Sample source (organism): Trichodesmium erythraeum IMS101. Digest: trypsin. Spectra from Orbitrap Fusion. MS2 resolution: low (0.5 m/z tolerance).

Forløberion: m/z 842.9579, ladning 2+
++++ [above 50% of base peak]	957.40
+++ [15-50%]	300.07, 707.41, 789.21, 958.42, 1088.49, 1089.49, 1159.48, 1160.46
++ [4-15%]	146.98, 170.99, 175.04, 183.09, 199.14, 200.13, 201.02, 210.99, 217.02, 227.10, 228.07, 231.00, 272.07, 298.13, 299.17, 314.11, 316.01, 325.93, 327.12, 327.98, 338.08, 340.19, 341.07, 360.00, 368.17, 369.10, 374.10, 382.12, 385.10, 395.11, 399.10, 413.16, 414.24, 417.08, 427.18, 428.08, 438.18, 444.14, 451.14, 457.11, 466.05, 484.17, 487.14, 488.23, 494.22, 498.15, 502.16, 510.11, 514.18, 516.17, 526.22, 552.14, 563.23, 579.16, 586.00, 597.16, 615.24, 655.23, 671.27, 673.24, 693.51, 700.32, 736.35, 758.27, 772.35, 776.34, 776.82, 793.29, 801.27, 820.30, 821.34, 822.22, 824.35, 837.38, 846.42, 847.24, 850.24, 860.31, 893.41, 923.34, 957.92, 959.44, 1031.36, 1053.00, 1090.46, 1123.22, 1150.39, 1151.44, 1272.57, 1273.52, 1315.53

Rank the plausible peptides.
1. VAELLAMPAPEFIGAR (99%)

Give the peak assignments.
175.04,y1
563.23,y5
789.21,y7
860.31,y8
957.40,y9
1088.49,y10
1159.48,y11
1272.57,y12
793.29,y15^2
170.99,b2
300.07,b3
413.16,b4
526.22,b5
597.16,b6
399.10,y4-NH3
772.35,y7-NH3
395.11,b4-H2O
272.07,a3
385.10,a4
498.15,a5
700.32,a7
414.24,b4 isotope
1089.49,y10 isotope
1160.46,y11 isotope
1273.52,y12 isotope

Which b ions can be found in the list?
b2, b3, b4, b5 and b6.